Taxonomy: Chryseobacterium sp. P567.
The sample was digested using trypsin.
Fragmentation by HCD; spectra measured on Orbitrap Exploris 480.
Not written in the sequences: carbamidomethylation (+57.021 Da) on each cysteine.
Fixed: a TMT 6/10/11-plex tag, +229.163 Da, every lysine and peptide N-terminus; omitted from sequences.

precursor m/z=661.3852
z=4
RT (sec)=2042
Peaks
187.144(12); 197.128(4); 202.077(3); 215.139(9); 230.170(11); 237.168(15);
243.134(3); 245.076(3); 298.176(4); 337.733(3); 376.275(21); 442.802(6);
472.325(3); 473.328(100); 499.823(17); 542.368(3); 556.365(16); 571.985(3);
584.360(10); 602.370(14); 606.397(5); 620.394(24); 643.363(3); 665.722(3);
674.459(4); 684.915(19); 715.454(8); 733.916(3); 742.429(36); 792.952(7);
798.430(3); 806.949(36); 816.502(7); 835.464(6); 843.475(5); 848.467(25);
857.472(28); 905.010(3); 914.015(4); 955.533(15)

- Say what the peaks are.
  * 187.144 = int. TL-CO
* 197.128 = int. TL-H2O
* 215.139 = int. TL
* 230.170 = tag ion
* 237.168 = y2(2+)
* 243.134 = int. LE
* 245.076 = int. ED
* 337.733 = b2(2+)
* 376.275 = y1
* 442.802 = b4(2+)
* 473.328 = y2
* 499.823 = b5(2+)
* 556.365 = b6(2+)
* 584.360 = y3-H2O
* 602.370 = y3
* 620.394 = b7(2+)
* 674.459 = b2
* 684.915 = b8(2+)
* 715.454 = y4
* 733.916 = b9-NH3(2+)
* 742.429 = b9(2+)
* 798.430 = b10-NH3(2+)
* 806.949 = b10(2+)
* 816.502 = y5
* 848.467 = b11-H2O(2+)
* 857.472 = b11(2+)
* 905.010 = b12-H2O(2+)
* 914.015 = b12(2+)
* 955.533 = b13-H2O(2+)

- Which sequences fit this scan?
  SKPINLQEDETLTLEPK (confidence 99%)

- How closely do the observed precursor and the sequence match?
  The error is -1.1 ppm, given a calculated m/z of 661.3859.

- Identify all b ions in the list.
  b2, b4, b5, b6, b7, b8, b9, b10, b11 and b12.

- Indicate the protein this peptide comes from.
  Tail-specific protease (EG352_15015, A0AAD0YWX6, Chryseobacterium indologenes), residues 127 to 143 (not unique: other genes encoding it, 1).